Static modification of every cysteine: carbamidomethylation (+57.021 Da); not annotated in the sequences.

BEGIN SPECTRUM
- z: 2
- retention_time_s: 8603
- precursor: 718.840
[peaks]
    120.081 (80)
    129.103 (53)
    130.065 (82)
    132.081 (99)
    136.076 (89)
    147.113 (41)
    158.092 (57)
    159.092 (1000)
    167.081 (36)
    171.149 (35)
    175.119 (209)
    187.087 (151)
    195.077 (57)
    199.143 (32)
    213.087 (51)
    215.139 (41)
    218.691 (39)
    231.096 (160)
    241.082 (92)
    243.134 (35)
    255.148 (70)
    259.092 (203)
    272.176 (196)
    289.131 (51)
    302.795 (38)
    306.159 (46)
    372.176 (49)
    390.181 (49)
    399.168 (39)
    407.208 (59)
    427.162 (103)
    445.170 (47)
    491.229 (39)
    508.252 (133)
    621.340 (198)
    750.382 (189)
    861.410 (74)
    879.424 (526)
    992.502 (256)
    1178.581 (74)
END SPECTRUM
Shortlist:
- EEWIEELTTMR | almost certain
Mods: none
Molecular formula: C62H97N15O22S
Monoisotopic mass: 1435.6653 Da
Explained intensity: 76%
Taxon: Proteus mirabilis
Annotated peaks: 158.092: y(1)-NH3, 159.092: Imm-W, 175.119: y(1), 215.139: internal-LT, 231.096: a(2), 241.082: b(2)-H2O, 243.134: internal-IE, 259.092: b(2), 289.131: y(2)-NH3, 306.159: y(2), 372.176: internal-IEE, 390.181: y(3)-NH3, 407.208: y(3), 427.162: b(3)-H2O, 445.170: b(3), 491.229: y(4)-NH3, 508.252: y(4), 621.340: y(5), 750.382: y(6), 861.410: y(7)-H2O, 879.424: y(7), 992.502: y(8), 1178.581: y(9)

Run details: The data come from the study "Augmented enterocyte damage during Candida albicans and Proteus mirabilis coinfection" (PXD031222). The study covers Candida albicans and Proteus mirabilis HI4320. Enzyme: trypsin. Which instrument? Q Exactive HF.